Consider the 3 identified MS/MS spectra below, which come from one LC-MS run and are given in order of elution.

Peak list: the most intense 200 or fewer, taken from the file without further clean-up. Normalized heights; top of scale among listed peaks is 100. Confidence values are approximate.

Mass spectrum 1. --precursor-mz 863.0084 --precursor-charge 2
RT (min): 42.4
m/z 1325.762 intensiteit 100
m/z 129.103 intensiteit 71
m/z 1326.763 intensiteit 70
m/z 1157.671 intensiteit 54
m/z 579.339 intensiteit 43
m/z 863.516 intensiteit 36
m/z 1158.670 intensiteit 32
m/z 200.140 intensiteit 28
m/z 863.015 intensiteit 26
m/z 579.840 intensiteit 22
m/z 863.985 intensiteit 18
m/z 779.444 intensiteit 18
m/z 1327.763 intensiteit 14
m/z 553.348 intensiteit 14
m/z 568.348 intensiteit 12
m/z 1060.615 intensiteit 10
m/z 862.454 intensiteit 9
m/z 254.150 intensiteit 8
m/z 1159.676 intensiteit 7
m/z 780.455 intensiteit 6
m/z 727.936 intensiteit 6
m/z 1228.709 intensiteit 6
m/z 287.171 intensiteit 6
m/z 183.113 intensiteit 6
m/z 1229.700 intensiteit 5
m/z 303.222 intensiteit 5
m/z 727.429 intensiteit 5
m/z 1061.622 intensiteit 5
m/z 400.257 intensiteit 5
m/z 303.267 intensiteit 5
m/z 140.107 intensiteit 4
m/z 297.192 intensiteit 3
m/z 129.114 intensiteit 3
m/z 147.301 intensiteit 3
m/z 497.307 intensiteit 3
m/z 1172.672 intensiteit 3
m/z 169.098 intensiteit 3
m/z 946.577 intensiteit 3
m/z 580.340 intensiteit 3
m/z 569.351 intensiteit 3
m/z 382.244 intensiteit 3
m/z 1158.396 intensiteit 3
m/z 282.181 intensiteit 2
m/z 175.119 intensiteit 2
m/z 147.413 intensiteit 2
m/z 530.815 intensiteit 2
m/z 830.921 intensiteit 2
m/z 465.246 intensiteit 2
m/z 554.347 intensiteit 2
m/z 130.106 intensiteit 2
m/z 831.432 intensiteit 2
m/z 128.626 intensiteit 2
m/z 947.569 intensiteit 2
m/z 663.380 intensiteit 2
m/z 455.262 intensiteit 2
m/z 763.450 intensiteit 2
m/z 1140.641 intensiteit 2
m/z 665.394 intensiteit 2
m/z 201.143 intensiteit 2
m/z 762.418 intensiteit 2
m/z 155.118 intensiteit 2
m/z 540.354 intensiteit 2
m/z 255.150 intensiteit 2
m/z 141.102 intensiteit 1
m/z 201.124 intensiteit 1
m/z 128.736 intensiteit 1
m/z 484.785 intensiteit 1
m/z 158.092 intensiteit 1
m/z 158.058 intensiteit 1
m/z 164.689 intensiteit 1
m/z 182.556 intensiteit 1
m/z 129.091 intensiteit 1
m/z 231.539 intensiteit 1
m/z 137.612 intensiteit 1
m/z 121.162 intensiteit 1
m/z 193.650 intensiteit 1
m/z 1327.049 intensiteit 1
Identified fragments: imm. R (129.114), internal PA-CO (141.102), y1-NH3 (158.092), internal PA (169.098), y1 (175.119), b2-H2O (183.113), internal AK (200.140), b2 (201.124), internal AK 13C (201.143), b3-H2O (254.150), y2-NH3 (255.150), internal PK(+56.03) (282.181), internal SAK (287.171), internal AKP (297.192), b4-H2O (382.244), b4 (400.257), b5 (497.307), y8²⁺ (530.815), a6 (540.354), y4 (553.348), y4 13C (554.347), b6 (568.348), b6 13C (569.351), y9²⁺ (579.339), y9²⁺ 13C (579.840), y9²⁺ 13C2 (580.340), y11²⁺ (663.380), b7 (665.394), b13²⁺ (727.429), b13²⁺ 13C (727.936), y6-NH3 (762.418), y6 (779.444), precursor²⁺ (863.015), precursor²⁺ 13C (863.516), b9 (946.577), y8 (1060.615), y8 13C (1061.622), y9-NH3 (1140.641), y9 (1157.671), y9 13C (1158.670), y9 13C2 (1159.676), b11 (1172.672), y10 (1228.709), y11 (1325.762), y11 13C (1326.763), y11 13C2 (1327.763)
Proposed sequence: LSAKPAPPK(+56.03)PEPK(+56.03)PR (fairly high, 90%)
Stretches of unproven order: L1-S2, A3-K4, P8-K9, P10-E11, P12-K13

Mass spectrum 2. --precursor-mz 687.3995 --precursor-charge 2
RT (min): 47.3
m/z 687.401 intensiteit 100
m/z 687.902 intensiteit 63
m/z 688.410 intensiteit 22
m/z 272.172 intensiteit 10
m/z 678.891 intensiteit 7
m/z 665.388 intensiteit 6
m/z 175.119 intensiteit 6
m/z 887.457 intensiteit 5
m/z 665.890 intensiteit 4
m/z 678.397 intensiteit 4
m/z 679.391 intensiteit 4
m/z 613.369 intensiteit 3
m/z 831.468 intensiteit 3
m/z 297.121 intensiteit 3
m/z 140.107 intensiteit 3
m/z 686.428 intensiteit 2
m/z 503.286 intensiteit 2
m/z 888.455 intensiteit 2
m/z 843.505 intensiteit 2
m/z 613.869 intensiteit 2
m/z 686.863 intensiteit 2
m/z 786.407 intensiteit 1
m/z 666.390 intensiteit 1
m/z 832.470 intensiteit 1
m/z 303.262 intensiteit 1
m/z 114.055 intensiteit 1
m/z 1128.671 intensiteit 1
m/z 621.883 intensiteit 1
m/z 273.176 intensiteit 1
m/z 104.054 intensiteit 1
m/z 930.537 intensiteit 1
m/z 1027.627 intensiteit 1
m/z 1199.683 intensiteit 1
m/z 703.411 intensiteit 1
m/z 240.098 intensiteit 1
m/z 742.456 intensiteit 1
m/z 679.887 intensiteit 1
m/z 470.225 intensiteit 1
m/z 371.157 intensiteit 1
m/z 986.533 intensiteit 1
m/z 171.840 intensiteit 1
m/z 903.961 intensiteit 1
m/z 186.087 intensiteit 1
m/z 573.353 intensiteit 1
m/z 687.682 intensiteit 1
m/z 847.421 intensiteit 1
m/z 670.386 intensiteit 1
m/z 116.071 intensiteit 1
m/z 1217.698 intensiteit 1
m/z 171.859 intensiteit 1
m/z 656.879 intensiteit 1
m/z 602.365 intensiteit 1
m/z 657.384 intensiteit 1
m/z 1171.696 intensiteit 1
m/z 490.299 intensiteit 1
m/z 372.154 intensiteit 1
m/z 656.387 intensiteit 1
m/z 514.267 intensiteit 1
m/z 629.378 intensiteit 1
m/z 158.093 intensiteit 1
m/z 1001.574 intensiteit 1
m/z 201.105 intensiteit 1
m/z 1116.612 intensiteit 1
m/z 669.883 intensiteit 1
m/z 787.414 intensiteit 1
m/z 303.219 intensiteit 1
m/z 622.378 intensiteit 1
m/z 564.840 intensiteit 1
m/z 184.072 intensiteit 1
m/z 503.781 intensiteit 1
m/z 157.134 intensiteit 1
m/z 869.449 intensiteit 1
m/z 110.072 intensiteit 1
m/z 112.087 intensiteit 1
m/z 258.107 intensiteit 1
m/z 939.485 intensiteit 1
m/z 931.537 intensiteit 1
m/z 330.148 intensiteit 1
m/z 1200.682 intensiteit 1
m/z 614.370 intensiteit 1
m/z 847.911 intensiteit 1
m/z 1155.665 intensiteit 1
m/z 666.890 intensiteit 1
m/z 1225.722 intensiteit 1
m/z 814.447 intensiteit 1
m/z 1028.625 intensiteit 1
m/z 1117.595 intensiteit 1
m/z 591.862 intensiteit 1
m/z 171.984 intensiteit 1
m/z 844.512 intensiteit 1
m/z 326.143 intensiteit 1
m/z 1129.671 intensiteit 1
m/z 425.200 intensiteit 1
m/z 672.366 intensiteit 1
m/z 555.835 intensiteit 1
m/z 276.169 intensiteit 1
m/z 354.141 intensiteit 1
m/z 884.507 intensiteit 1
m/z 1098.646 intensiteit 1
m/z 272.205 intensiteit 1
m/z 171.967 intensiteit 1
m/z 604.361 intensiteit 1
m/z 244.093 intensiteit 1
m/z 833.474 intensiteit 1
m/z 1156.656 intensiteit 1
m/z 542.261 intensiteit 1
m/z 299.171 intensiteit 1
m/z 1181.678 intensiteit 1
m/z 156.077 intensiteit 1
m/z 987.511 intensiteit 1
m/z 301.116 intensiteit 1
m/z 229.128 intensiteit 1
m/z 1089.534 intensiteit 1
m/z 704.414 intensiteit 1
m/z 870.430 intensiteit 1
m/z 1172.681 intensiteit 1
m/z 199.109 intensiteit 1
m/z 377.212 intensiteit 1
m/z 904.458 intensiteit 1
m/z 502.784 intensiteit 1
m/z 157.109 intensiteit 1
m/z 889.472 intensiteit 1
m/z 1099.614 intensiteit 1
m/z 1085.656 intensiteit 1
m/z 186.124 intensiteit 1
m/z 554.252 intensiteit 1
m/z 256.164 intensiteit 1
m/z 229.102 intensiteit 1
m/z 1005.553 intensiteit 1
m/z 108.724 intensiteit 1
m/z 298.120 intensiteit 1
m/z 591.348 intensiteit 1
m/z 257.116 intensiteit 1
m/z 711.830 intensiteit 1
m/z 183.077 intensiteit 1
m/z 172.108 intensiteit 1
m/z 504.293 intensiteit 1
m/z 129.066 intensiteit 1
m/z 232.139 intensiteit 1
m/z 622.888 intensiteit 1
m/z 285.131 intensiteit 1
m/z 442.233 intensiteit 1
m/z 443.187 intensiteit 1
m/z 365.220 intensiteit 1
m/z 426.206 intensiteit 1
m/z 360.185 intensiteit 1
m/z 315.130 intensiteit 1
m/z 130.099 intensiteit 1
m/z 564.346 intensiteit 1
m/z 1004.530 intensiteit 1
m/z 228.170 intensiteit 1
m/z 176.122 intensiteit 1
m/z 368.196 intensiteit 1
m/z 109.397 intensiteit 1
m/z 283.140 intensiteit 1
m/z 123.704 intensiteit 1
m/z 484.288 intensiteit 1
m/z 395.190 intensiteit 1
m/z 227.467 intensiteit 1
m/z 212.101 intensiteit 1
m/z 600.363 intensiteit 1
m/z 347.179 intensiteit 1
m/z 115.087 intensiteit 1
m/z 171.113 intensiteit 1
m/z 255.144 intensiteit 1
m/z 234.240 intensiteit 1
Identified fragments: imm. M (104.054), imm. R-NH3 (112.087), y1-H2O (157.109), y1-NH3 (158.093), y1 (175.119), y1 13C (176.122), a2 (201.105), b2 (229.102), y2 (276.169), b3 (330.148), y3-NH3 (360.185), y3 (377.212), y4 (490.299), b4 (514.267), y9-H2O²⁺ (564.346), y9-NH3²⁺ (564.840), y9²⁺ (573.353), b10-H2O²⁺ (591.348), y10-NH3²⁺ (613.369), y10-NH3²⁺ 13C (613.869), y10-NH3²⁺ 13C2 (614.370), y10²⁺ (621.883), y5-NH3 (629.378), precursor-H2O²⁺ (678.397), precursor-NH3²⁺ (678.891), precursor-NH3²⁺ 13C (679.391), precursor-NH3²⁺ 13C2 (679.887), precursor²⁺ (687.401), precursor²⁺ 13C (687.902), y6-NH3 (742.456), y7-NH3 (843.505), y7-NH3 13C (844.512), b7 (884.507), y8-NH3 (1027.627), y8-NH3 13C (1028.625), b9 (1098.646), y9-NH3 (1128.671), y9-NH3 13C (1129.671), a10 (1171.696), b10-H2O (1181.678), b10 (1199.683), b10 13C (1200.682), y10-NH3 (1225.722)
Proposed sequence: MPTK(+56.03)TLRITTR (fairly high, 90%)
Stretches of unproven order: T5-R7

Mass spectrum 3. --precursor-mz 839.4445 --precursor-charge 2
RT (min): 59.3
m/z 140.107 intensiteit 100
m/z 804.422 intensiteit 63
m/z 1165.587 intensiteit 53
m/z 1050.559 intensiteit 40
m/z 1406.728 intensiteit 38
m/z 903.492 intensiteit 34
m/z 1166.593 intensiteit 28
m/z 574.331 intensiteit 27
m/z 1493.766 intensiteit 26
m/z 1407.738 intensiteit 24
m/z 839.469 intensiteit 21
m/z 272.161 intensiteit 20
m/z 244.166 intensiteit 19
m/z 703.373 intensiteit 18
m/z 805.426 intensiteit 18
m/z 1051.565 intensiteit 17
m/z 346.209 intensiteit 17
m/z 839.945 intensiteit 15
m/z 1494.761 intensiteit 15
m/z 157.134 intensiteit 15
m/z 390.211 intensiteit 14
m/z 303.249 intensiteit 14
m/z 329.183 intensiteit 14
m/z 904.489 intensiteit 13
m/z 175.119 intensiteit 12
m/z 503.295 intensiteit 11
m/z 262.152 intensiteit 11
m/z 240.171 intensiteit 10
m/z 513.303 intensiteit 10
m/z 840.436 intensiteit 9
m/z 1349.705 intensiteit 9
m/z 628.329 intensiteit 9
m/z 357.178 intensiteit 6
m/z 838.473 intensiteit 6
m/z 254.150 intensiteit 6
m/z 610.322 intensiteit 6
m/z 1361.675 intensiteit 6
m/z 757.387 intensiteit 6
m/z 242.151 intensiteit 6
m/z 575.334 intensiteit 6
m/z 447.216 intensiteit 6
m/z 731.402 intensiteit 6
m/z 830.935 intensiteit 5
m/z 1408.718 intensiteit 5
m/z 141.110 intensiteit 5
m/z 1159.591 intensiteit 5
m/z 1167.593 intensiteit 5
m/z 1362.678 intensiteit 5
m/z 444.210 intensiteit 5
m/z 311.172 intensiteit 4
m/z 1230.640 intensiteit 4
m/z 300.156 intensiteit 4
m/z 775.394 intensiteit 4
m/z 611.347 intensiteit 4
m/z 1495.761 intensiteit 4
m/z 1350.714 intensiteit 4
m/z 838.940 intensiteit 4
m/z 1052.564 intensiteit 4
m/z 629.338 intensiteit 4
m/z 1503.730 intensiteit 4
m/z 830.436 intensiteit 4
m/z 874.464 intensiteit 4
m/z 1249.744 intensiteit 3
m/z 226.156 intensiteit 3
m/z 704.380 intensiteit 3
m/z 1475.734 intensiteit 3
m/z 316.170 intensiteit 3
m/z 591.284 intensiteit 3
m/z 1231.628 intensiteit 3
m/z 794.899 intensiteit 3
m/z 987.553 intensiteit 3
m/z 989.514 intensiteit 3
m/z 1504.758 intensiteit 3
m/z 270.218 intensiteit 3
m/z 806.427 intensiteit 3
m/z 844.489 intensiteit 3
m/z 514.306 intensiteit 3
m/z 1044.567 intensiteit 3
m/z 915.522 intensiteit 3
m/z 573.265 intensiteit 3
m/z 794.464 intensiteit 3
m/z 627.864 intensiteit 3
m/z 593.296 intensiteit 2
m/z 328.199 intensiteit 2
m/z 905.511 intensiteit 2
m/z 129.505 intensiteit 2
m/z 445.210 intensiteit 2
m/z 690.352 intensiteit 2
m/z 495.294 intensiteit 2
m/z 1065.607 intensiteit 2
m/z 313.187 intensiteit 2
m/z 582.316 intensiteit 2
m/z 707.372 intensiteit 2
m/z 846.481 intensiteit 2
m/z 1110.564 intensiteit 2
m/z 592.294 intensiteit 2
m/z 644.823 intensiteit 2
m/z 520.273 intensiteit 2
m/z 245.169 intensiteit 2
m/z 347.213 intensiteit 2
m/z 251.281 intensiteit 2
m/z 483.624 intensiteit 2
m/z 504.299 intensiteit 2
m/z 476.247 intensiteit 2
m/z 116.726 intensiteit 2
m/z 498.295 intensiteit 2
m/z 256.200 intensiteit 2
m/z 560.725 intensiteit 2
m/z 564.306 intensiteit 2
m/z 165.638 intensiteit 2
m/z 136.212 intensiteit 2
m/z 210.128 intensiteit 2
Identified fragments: a1 (157.134), y1 (175.119), internal GK(+56.03) (242.151), a2 (244.166), a2 13C (245.169), b2-H2O (254.150), y2 (262.152), b2 (272.161), internal K(+56.03)D (300.156), b3-H2O (311.172), internal ALQ (313.187), b3 (329.183), internal GK(+56.03)D (357.178), y3 (390.211), internal SGK(+56.03)D (444.210), internal SGK(+56.03)D 13C (445.210), b4-H2O (495.294), y4 (503.295), y4 13C (504.299), b4 (513.303), b4 13C (514.306), y5 (574.331), y5 13C (575.334), b5-H2O (610.322), b5 (628.329), b5 13C (629.338), y6 (703.373), y6 13C (704.380), b6-H2O (757.387), b6 (775.394), y7 (804.422), y7 13C (805.426), y7 13C2 (806.427), precursor-H2O²⁺ (830.436), precursor-NH3²⁺ (830.935), b7 (874.464), y8 (903.492), y8 13C (904.489), y9 (1050.559), y9 13C (1051.565), y9 13C2 (1052.564), y10 (1165.587), y10 13C (1166.593), y10 13C2 (1167.593), y11 (1349.705), y11 13C (1350.714), y12 (1406.728), y12 13C (1407.738), y13 (1493.766), y13 13C (1494.761), y13 13C2 (1495.761)
Proposed sequence: K(+56.03)SGK(+56.03)DFVTEALQSR (fairly high, 90%)
Stretches of unproven order: none

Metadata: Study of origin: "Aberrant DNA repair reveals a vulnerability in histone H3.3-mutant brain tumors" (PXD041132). Organism of origin: Homo sapiens. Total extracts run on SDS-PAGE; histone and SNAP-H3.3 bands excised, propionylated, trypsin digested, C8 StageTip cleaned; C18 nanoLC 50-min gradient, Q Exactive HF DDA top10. Sample conditions: strain: U2OS; material: cells (histone gel bands from total extract). Enzyme used for proteolysis: trypsin. Instrument: Q Exactive HF, HCD.